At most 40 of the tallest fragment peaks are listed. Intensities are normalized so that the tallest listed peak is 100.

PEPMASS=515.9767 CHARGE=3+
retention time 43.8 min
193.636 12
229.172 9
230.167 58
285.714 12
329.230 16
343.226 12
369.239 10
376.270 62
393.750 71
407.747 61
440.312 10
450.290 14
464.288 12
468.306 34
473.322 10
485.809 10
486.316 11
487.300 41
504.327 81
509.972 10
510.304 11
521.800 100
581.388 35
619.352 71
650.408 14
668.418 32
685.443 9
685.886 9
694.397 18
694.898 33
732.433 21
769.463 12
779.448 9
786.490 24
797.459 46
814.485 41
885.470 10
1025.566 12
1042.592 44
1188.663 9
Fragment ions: y1 = 376.270, y2 = 504.327, y3 = 619.352, y4 = 732.433, b1++ = 193.636, b4 = 685.443, b4++ = 343.226, b5 = 814.485, b5++ = 407.747, b6++ = 464.288, b7 = 1042.592, b7++ = 521.800, y2-H2O = 486.316, y2-NH3 = 487.300, b2-NH3 = 468.306, b3-NH3 = 581.388, b4-NH3 = 668.418, b5-NH3 = 797.459, b7-NH3 = 1025.566, a5 = 786.490, prec-H2O+++ = 509.972, prec-NH3+++ = 510.304, whole tag = 230.167
Plausible peptides:
  (+229.16)-RVLSELDQK(+229.16), probability 0.99
Modified residues: a TMT 6/10/11-plex tag on the N-terminus and a TMT 6/10/11-plex tag on K9
Chemical formula: C62[13C]8H122N16[15N]2O20
Monoisotopic mass: 1544.9292 Da
Bonds covered: 6 of 8
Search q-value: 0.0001
Source protein: Tyrosine-protein phosphatase non-receptor type 23 (Ptpn23, Q6PB44)
Position in protein: 644-652
Taxon: Mus musculus
Order not shown by the fragments: V2-S4

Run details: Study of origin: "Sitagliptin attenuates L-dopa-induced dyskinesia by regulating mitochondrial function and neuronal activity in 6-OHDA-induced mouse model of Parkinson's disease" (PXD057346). The biological material was derived from Mus musculus. Sample conditions: run type: fraction series; material: striatum; mixed conditions: vehicle + L-dopa and sitagliptin + L-dopa; fraction: fraction 01. The digestion used trypsin. Instrument: Orbitrap Exploris 240, HCD.